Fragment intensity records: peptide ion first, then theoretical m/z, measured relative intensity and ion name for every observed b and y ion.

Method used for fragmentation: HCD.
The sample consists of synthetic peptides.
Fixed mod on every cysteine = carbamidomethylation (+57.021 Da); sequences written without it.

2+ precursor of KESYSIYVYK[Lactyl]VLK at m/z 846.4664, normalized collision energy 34
1563.830[33] y12, 1545.820[9] b12, 1434.788[74] y11, 1432.736[28] b11, 1347.756[24] y10
1333.667[42] b10, 1184.693[66] y9, 1133.551[40] b9, 1097.661[31] y8, 984.576[100] y7
970.488[41] b8, 871.420[25] b7, 821.513[40] y6, 722.445[72] y5, 708.356[27] b6
667.337[4] b10^2+, 595.272[12] b5, 567.279[5] b9^2+, 559.381[48] y4, 549.334[6] y8^2+
508.240[18] b4, 359.265[34] y3, 345.177[21] b3, 260.197[77] y2, 258.145[44] b2
147.113[64] y1

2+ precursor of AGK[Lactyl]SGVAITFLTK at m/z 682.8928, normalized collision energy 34
1036.604[100] y10, 949.572[57] y9, 892.550[16] y8, 793.482[58] y7, 722.445[21] y6
643.341[2] b7, 618.864[2] y11^2+, 609.361[42] y5, 572.304[5] b6, 508.313[24] y4
475.289[3] y9^2+, 473.235[5] b5, 416.214[11] b4, 361.245[18] y3, 329.182[100] b3
248.160[24] y2, 147.113[25] y1, 129.066[9] b2

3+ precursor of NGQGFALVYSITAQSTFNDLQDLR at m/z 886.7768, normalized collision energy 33
1508.734[4] y13, 1336.649[4] y11, 1208.591[11] y10, 1151.589[4] y20^2+, 1121.559[9] y9
1037.505[100] b10, 873.442[10] y7, 688.341[3] b7, 644.373[11] y5, 531.289[24] y4
403.230[8] y3, 300.130[4] b3, 288.203[25] y2, 175.119[21] y1, 172.072[6] b2

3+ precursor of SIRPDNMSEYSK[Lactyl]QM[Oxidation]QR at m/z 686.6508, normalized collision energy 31
1480.674[3] b12, 1244.558[2] y9, 1193.526[18] b10, 1157.526[7] y8, 1030.462[53] b9
1028.483[13] y7, 942.417[3] b15^2+, 901.420[23] b8, 865.420[45] y6, 814.388[33] b7
778.388[30] y5, 740.840[4] b12^2+, 683.347[49] b6, 597.266[1] b10^2+, 578.271[40] y4
569.304[34] b5, 515.735[14] b9^2+, 514.745[9] y7^2+, 451.213[28] b8^2+, 450.213[33] y3
433.213[19] y6^2+, 407.697[4] b7^2+, 389.697[13] y5^2+, 357.224[100] b3, 303.178[24] y2
201.123[4] b2, 175.119[60] y1

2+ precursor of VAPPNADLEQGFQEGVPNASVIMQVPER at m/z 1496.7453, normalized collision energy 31
1652.792[7] b16, 1411.693[100] y26^2+, 1367.659[6] b13, 1340.699[44] y12, 1129.603[5] y10
1035.510[2] b10, 971.534[5] y8, 907.452[3] b9, 759.382[19] y6, 628.341[4] y5
500.283[28] y4, 401.214[30] y3, 175.119[12] y1

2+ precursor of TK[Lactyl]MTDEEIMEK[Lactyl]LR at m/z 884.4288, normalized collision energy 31
1666.803[1] y12, 1466.687[58] y11, 1335.646[46] y10, 1280.538[1] b10, 1234.598[40] y9
1119.571[16] y8, 990.529[19] y7, 907.371[1] b7, 861.486[15] y6, 797.373[2] b12^2+
778.329[3] b6, 748.402[26] y5, 733.847[1] y11^2+, 668.327[1] y10^2+, 649.286[3] b5
617.362[17] y4, 534.259[3] b4, 488.319[17] y3, 433.212[24] b3, 302.171[100] b2
288.203[8] y2, 175.119[22] y1